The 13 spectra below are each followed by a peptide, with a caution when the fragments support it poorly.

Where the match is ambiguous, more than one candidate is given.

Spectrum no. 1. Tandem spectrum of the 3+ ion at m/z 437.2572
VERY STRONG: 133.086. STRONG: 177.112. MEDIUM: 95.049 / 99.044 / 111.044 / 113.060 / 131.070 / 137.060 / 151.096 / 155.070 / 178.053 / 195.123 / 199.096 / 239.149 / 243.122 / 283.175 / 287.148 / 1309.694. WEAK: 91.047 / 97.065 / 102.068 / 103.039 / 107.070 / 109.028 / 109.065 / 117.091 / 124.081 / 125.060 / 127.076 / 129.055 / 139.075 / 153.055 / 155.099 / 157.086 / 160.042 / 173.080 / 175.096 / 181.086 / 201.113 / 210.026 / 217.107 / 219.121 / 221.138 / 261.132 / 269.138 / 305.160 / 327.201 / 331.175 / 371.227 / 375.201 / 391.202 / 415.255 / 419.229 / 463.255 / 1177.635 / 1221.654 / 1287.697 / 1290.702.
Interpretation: no peptide assigned

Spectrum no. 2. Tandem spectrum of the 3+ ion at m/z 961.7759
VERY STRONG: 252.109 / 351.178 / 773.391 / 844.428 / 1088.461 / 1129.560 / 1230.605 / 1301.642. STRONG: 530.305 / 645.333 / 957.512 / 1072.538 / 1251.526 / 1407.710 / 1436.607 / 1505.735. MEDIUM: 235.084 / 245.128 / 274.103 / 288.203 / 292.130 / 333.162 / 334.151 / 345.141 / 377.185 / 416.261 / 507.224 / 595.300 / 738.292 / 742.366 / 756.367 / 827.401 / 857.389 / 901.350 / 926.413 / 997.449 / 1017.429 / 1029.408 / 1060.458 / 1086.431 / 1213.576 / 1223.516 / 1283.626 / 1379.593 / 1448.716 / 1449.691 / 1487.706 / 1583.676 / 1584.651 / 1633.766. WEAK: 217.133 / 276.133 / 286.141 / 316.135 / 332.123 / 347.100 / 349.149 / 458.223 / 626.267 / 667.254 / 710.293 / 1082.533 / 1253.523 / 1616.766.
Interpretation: none found

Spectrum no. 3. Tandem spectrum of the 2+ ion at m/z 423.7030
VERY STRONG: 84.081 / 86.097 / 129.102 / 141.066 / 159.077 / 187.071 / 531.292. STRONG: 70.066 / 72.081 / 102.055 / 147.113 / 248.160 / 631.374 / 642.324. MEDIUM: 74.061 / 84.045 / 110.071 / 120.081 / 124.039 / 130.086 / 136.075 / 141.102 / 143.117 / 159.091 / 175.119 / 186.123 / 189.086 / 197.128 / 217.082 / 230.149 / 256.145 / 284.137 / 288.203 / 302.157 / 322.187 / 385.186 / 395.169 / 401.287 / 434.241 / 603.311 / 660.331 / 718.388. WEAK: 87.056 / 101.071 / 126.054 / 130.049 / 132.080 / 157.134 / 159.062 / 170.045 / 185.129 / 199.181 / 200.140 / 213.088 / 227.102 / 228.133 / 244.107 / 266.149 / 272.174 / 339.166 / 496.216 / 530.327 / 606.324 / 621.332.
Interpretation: GEEPWTK, probability 0.85 or something unlisted, probability 0.15
PTMs: none; Elemental formula: C38H55N9O13; Monoisotopic mass: 845.3919 Da; Error: -0.6 ppm; Share of listed intensity explained: 59%
Peak annotations: 70.07 (immonium P) | 74.06 (immonium T) | 84.05 (immonium E-H2O) | 84.08 (immonium K-NH3) | 102.06 (immonium E) | 129.10 (y1-H2O) | 130.09 (y1-NH3) | 147.11 (y1) | 159.08 (a2) | 159.09 (immonium W) | 187.07 (b2) | 227.10 (int(EP)) | 230.15 (y2-H2O) | 248.16 (y2) | 256.15 (int(PW-CO)) | 266.15 (y4^2+) | 284.14 (int(PW)) | 385.19 (int(PWT)) | 434.24 (y3) | 531.29 (y4) | 642.32 (y5-H2O) | 660.33 (y5)

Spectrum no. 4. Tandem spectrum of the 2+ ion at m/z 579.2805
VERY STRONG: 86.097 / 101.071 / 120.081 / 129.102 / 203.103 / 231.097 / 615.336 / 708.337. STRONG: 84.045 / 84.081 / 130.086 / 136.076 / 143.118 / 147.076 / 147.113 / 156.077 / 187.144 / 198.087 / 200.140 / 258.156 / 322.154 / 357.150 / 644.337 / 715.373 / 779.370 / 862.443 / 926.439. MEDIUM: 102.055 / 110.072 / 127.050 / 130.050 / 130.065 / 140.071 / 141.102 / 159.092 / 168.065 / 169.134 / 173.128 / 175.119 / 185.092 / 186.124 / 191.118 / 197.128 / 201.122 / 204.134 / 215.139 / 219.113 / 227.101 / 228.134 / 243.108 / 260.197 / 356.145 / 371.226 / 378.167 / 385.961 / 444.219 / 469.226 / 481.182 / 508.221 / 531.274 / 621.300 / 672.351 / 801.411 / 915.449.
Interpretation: not identified

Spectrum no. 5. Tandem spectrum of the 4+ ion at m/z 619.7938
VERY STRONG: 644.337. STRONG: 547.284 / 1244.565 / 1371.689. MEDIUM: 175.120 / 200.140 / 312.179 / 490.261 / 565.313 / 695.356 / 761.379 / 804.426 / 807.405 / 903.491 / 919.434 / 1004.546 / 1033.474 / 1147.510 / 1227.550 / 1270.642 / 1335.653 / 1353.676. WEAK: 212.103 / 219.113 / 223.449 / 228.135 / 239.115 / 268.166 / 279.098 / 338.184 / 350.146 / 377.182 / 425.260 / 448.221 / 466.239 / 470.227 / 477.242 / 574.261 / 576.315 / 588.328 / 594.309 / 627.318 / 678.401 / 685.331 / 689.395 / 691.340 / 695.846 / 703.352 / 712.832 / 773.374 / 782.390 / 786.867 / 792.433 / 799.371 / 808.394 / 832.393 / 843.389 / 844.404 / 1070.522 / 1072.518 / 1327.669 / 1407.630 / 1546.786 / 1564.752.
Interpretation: unassigned

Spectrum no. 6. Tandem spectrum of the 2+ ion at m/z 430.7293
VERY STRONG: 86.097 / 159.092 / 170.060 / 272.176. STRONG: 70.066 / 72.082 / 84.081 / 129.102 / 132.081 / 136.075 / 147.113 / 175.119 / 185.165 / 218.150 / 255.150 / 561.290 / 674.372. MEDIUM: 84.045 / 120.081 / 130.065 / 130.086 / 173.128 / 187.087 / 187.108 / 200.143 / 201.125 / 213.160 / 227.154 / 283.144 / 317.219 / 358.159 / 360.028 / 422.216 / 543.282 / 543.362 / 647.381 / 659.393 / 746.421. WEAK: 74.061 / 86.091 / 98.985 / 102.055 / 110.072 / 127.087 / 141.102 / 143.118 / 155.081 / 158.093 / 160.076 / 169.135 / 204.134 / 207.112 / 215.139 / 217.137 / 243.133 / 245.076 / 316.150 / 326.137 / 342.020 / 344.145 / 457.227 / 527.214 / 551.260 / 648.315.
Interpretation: WIEDVAK, probability 0.90
PTMs: none; Elemental formula: C40H61N9O12; Monoisotopic mass: 859.4440 Da; Error: +0.1 ppm; Share of listed intensity explained: 56%
Peak annotations: 72.08 (immonium V) | 84.05 (immonium E-H2O) | 84.08 (immonium K-NH3) | 86.10 (immonium L/I) | 102.06 (immonium E) | 129.10 (y1-H2O) | 130.09 (y1-NH3) | 147.11 (y1) | 159.09 (immonium W) | 201.13 (y2-NH3) | 215.14 (int(IE-CO)) | 218.15 (y2) | 243.13 (int(IE)) | 245.08 (int(ED)) | 272.18 (a2) | 317.22 (y3) | 326.14 (int(EDV-H2O)) | 344.15 (int(EDV)) | 358.16 (int(IED)) | 422.22 (prec-NH3^2+) | 457.23 (int(IEDV)) | 543.28 (y5-H2O) | 561.29 (y5) | 674.37 (y6)

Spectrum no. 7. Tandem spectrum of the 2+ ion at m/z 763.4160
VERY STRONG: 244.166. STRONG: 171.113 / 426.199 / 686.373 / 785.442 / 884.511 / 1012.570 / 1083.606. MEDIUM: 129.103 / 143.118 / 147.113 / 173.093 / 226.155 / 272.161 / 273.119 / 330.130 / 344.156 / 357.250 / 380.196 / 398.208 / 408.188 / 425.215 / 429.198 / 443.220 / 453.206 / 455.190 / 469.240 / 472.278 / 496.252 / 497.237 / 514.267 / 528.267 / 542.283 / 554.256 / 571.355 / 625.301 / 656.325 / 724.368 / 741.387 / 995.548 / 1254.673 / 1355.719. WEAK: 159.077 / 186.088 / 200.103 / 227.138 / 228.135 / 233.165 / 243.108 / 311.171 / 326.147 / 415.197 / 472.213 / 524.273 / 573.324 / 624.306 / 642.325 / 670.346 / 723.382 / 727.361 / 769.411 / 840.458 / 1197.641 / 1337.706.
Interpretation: [+42.0106]-KTGNQVVGGPQITGK, probability 0.40 or K[+42.0106]TGNQVVGGPQITGK, probability 0.10 or something unlisted, probability 0.50
Localization is not certain.
Peak annotations, assuming the first: 129.10 (y1-H2O) | 143.12 (a1) | 147.11 (y1) | 171.11 (b1) | 244.17 (a2) | 272.16 (b2) | 273.12 (int(TGN)) | 311.17 (b3-H2O) | 425.22 (b4-H2O) | 426.20 (b4-NH3) | 443.22 (b4) | 554.26 (b5-NH3) | 670.35 (b6) | 769.41 (b7) | 1083.61 (y11) | 1197.64 (y12) | 1254.67 (y13) | 1337.71 (y14-H2O) | 1355.72 (y14)

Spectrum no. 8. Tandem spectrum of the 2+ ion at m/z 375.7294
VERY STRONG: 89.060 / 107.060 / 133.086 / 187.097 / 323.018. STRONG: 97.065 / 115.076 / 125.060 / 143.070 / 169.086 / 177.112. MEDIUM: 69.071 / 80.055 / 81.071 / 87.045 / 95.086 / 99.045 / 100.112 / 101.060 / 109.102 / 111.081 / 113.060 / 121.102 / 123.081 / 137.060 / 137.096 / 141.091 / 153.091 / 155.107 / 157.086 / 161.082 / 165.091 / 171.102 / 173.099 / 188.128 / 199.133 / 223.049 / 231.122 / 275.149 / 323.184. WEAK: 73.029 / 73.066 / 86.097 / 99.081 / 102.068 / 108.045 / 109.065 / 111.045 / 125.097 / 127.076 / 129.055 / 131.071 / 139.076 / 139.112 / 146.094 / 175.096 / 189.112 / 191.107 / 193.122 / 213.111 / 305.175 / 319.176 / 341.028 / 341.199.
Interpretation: not identified

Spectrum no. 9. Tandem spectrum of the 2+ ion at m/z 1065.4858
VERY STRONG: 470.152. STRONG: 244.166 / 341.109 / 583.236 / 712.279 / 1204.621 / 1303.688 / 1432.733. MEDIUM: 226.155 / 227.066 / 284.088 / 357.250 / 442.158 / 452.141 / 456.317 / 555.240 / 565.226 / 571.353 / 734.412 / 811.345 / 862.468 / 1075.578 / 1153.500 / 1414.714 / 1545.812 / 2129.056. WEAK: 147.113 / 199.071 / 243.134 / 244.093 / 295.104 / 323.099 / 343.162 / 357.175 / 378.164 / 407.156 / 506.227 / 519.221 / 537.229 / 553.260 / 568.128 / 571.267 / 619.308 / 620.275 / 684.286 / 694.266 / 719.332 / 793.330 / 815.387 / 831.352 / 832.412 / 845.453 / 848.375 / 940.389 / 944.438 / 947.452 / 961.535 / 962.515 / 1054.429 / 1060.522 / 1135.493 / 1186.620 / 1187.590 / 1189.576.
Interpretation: not identified

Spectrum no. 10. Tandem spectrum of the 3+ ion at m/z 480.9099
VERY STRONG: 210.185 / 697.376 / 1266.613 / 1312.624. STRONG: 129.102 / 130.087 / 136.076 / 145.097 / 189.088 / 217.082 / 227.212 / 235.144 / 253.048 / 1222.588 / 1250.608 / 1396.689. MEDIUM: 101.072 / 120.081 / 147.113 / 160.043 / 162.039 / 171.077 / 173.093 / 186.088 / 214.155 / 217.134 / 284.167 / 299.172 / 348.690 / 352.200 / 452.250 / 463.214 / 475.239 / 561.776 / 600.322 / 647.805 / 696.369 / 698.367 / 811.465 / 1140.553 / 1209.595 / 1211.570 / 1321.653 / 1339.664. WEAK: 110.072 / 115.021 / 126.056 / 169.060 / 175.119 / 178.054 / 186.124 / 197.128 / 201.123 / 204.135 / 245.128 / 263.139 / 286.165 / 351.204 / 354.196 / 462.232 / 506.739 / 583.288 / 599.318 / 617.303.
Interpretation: no reliable match

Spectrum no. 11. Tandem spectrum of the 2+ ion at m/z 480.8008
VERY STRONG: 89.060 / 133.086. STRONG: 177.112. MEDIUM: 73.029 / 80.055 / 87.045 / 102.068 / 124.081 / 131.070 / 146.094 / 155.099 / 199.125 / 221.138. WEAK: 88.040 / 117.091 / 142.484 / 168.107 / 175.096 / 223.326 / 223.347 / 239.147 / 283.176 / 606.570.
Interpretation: no peptide assigned

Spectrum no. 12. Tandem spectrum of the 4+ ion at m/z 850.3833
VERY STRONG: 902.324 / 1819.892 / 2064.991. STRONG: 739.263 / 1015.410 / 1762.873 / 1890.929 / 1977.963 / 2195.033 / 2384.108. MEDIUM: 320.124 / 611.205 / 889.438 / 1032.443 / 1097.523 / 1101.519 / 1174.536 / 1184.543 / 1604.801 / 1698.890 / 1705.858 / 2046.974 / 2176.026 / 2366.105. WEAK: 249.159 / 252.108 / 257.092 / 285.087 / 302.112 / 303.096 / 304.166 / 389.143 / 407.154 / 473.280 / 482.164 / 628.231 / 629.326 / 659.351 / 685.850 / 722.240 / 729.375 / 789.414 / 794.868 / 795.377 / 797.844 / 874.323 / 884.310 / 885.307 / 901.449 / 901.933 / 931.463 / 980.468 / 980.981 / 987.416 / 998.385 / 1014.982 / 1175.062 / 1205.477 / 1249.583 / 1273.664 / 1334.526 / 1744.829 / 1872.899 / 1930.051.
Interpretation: no confident match

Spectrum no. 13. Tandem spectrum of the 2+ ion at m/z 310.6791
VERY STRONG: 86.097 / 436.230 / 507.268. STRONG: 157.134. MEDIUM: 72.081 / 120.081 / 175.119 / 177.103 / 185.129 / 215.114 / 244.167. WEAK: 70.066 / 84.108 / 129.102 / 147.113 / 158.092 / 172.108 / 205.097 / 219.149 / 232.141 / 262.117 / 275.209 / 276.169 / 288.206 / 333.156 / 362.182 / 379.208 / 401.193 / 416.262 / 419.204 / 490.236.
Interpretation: unidentified

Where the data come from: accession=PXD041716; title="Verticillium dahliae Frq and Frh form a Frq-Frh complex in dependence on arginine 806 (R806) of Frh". Sample from Verticillium dahliae JR2. Peptides were produced with trypsin as the protease. For these measurements the instrument was Q Exactive HF. Peaks come from MaxQuant's processed lists, in which most multiply charged fragments are given as 1+.